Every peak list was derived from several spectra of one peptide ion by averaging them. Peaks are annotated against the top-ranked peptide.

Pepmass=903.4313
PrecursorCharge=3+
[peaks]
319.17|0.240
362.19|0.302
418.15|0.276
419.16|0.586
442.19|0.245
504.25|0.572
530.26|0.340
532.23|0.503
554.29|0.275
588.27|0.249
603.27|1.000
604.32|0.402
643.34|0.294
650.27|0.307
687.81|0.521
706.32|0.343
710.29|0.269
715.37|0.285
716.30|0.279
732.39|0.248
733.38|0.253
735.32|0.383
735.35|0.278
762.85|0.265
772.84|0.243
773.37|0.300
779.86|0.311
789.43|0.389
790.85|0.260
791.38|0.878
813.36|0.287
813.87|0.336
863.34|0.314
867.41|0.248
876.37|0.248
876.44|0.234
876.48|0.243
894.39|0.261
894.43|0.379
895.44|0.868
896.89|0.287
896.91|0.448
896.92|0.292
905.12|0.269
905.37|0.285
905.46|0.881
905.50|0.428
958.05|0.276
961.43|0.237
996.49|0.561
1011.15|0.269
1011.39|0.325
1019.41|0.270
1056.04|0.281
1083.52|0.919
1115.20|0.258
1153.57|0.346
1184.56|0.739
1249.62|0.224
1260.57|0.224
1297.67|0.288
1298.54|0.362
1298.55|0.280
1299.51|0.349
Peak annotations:
y4: 362.19
internal NTSD: 418.15
b4: 419.16
a5: 504.25
b5: 532.23
b6: 603.27
y6: 604.32
y7-NH3: 715.37
b7-H2O: 716.30
y7: 732.39
y8: 895.44
y9: 996.49
b10-NH3: 1019.41
y10: 1083.52
y11: 1184.56
y12: 1297.67
b12: 1298.54
Candidate: TADMIAMNTSDFIITSTYQEIAGSK, probability 0.99
Molecular formula: C116H186N28O42S2
Intensity explained: 36%
Stretches of unproven order: T1-M4, M7-F12, E20-I21, A22-K25

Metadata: The sample was taken from Zea mays. Fragmentation mode: CID.